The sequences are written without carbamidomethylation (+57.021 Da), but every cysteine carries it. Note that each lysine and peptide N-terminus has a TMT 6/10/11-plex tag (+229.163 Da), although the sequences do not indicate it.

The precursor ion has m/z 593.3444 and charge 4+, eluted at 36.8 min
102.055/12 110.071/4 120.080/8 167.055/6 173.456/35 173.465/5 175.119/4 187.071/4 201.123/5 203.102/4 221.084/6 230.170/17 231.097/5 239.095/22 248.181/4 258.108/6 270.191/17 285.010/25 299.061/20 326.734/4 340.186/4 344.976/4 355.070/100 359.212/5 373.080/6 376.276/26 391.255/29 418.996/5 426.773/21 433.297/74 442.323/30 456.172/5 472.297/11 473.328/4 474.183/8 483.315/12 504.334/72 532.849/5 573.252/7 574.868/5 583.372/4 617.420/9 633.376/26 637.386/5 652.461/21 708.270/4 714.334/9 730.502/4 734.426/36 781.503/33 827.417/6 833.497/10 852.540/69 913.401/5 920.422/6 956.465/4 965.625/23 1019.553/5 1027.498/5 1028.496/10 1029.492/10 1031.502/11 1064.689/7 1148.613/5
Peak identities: 376.276 y(1)+ +K, 433.297 y(2)+ +G, 504.334 y(3)+ +A, 633.376 y(4)+ +E, 734.426 y(5)+ +T, 833.497 y(6)+ +V, 1019.553 y(8)+ +GE, 442.323 b(2)+ +VL, 652.461 b(4)+ +PL, 781.503 b(5)+ +E, 852.540 b(6)+ +A, 965.625 b(7)+ +L, 1064.689 b(8)+ +V, 187.071 int DA, 201.123 int VT, 203.102 int TE-CO, 231.097 int TE, 258.108 int AGE, 340.186 int PLE, 102.055 Imm-E, 230.170 whole tag
Shortlist:
* VLPLEALVTDAGEVTEAGK | 99%
PTMs: only the fixed ones
Molecular formula: C100[13C]8H182N22[15N]2O34
Bonds covered: 13 of 18
Protein match: Stalled ribosome sensor GCN1 (GCN1, Q92616)
Position in protein: 617-635
Order not fixed by the main ion series: V1-L2, P3-L4, T9-A11, G12-E13

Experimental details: Organism(s): Homo sapiens. Conditions of this sample: material: sperm from semen; clinical group: normal. Digestion of the proteins employed trypsin. Tandem mass spectra were obtained on Orbitrap Fusion by means of HCD fragmentation.